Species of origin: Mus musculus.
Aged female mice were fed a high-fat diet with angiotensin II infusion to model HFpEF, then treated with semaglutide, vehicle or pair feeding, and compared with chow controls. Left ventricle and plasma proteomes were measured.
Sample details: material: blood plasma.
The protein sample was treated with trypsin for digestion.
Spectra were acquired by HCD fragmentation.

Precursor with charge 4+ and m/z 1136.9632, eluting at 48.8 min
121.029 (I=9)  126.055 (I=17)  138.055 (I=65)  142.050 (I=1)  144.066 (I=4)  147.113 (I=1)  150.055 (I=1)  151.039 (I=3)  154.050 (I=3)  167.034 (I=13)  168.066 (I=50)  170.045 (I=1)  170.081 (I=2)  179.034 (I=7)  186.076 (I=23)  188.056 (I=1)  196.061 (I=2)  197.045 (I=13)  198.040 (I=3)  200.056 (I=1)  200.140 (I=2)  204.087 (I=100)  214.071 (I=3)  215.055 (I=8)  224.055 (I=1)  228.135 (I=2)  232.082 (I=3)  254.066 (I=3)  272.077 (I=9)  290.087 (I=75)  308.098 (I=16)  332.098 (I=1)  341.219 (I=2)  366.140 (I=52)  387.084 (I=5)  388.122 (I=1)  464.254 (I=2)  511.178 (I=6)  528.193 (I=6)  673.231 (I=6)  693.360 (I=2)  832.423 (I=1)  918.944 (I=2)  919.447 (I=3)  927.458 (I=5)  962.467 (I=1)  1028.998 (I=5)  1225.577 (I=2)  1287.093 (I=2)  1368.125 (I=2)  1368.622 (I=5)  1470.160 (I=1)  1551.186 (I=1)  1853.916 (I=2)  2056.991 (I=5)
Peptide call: NLINDYVSNQTQGM[Oxidation]IK with an N-glycan of about 2691 Da, composition not settled, fairly confident
Observed mass: 4543.824 Da
Assigned peaks: y1 = 147.113, y4 = 464.254, y6 = 693.360, b2 = 228.135, b3 = 341.219, b7 = 832.423, b8 = 919.447, a2 = 200.140, HexNAc fragment oxonium = 138.055, HexNAc fragment oxonium = 144.066, HexNAc-2H2O oxonium = 168.066, HexNAc-H2O oxonium = 186.076, HexNAc oxonium = 204.087, NeuGc-H2O oxonium = 290.087, NeuGc oxonium = 308.098, HexHexNAc oxonium = 366.140, Hex2HexNAc oxonium = 528.193, Y0++ = 927.458, Y1++ = 1028.998, Y0 = 1853.916, Y1 = 2056.991